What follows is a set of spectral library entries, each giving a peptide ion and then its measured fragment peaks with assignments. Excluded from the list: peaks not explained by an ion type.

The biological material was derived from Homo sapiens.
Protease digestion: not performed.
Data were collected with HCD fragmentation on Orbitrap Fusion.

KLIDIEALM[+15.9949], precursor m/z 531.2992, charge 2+
84.081 37 Imm-K-NH3
86.096 97 Imm-L/I
88.039 16 Imm-D
166.053 100 y1
215.139 9 y2-CH4SO
279.137 20 y2
350.174 7 y3
355.271 10 b3
429.198 6 int(DIEA)
470.298 7 b4
479.217 16 y4
583.382 21 b5
712.420 8 b6
783.462 27 b7
896.544 40 b8
Probability: 95%

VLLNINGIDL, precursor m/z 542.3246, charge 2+
86.097 100 Imm-L/I
132.103 23 y1
213.161 6 b2
229.119 4 y2-H2O
247.131 16 y2
342.205 5 y3-H2O
553.376 4 b5
724.437 4 b7
837.523 5 b8
952.555 10 b9
Probability: 98%

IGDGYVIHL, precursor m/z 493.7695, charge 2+
86.096 100 Imm-L/I
110.071 16 Imm-H
132.102 4 y1
136.076 10 Imm-Y
143.118 20 a2
171.113 18 b2
185.165 9 int(VI-CO)
193.097 2 int(GY-CO)
213.160 5 int(VI)
221.092 2 int(GY)
251.150 8 y2-H2O
269.161 24 y2
286.140 3 b3
336.119 3 int(DGY)
382.245 7 y3
393.140 3 int(GDGY)
481.314 5 y4
484.764 4 precursor-H2O 2+
506.225 2 b5
605.295 2 b6
644.377 3 y5
701.398 7 y6
816.424 12 y7
855.434 2 b8
873.445 28 y8
Probability: 99%

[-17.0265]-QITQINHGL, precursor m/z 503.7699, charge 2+
84.044 22 a1
86.096 59 Imm-L/I
101.071 18 Imm-Q
110.071 46 Imm-H
132.102 11 y1
189.123 7 y2
195.088 7 int(HG)
197.128 45 a2
212.103 15 y4-NH3 2+
225.123 12 b2
230.114 41 int(TQ)
252.109 27 int(NH)
298.176 5 a3
308.161 12 b3-H2O
309.131 5 int(NHG)
325.187 8 int(ITQ-H2O)
326.170 25 b3
326.184 21 y3
341.188 11 y6 2+
343.198 9 int(ITQ)
365.193 10 int(INH)
383.199 23 y7-NH3 2+
391.712 50 y7 2+
422.215 6 y4-H2O
423.199 13 y4-NH3
436.220 16 b4-H2O
440.226 100 y4
454.230 43 b4
494.764 8 precursor-H2O 2+
495.258 13 precursor-NH3 2+
536.284 9 y5-NH3
539.320 11 a5
553.310 89 y5
567.314 35 b5
782.416 12 y7
875.439 7 b8
Probability: 99%

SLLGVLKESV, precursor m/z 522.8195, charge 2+
84.044 4 Imm-E-H2O
84.081 34 Imm-K-NH3
86.096 100 Imm-L/I
118.086 9 y1
143.118 6 int(LG-CO)
171.113 7 int(LG)
173.128 99 a2
201.123 58 b2
205.118 5 y2
242.186 14 int(LK)
270.181 11 int(LGV)
314.208 14 b3
353.219 5 b4-H2O
371.229 11 b4
422.761 15 y8 2+
442.303 4 a5
462.256 16 y4
470.297 12 b5
513.813 6 precursor-H2O 2+
575.340 31 y5
674.408 9 y6
731.429 48 y7
840.518 8 b8
844.513 42 y8
927.549 9 b9
Probability: 99%